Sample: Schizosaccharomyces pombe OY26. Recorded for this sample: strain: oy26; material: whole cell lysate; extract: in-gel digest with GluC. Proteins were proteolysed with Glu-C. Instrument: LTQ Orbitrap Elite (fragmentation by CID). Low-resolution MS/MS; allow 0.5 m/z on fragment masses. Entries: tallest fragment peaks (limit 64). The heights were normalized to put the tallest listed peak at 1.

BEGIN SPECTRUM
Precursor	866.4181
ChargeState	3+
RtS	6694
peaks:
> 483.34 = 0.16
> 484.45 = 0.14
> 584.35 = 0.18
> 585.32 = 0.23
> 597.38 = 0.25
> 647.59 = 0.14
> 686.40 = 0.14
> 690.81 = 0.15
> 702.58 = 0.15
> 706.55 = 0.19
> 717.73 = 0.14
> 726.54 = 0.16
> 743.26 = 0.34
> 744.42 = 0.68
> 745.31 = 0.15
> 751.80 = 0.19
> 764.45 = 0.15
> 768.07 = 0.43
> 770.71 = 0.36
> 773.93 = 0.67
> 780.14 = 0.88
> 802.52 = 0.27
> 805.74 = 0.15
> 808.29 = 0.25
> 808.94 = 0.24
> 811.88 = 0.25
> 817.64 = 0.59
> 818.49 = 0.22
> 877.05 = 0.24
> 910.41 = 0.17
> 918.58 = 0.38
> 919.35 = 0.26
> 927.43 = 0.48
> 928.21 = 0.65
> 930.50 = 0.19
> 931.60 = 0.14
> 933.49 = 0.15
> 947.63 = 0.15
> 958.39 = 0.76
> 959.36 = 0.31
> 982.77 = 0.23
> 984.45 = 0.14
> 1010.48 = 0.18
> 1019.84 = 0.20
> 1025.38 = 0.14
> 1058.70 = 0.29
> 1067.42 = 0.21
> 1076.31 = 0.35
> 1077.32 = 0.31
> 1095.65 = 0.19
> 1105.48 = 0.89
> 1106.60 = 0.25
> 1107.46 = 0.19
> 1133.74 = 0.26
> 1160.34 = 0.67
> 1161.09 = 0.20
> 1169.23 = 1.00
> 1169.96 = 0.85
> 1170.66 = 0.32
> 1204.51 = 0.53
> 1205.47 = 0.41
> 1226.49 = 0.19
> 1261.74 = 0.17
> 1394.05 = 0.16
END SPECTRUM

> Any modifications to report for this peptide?
Yes. To be listed: acetylation on the N-terminus and carbamidomethylation on C6.

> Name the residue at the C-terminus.
Residue: glutamate (E).

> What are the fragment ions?
| m/z | ion |
|---|---|
| 744.42 | y7 |
| 1095.65 | y10 +IHT |
| 770.71 | y21^3 |
| 483.34 | b4 |
| 584.35 | b5 +T |
| 958.39 | b8 +C[+57.0215]DV |
| 1105.48 | b9 +F |
| 1204.51 | b10 +V |
| 808.29 | b14^2 |
| 877.05 | b15^2 +H |
| 585.32 | b15^3 |
| 1019.84 | b18^2 +TPS |
| 1076.31 | b19^2 +L |
| 1169.23 | b21^2 +GE |
| 780.14 | b21^3 |
| 817.64 | b22^3 +L |
| 686.40 | b12-H2O^2 |
| 1010.48 | b18-H2O^2 |
| 751.80 | b13^2 or y20^3 |
| 918.58 | b16-H2O^2 or y17-H2O^2 |
| 927.43 | b16^2 or y17^2 |
| 745.31 | y7 iso1 |
| 959.36 | b8 iso1 |
| 1106.60 | b9 iso1 |
| 1205.47 | b10 iso1 |

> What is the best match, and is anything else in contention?
* [+42.0106]-MDGHTC[+57.0215]DVFVGKLIHTPSLGELE (99%)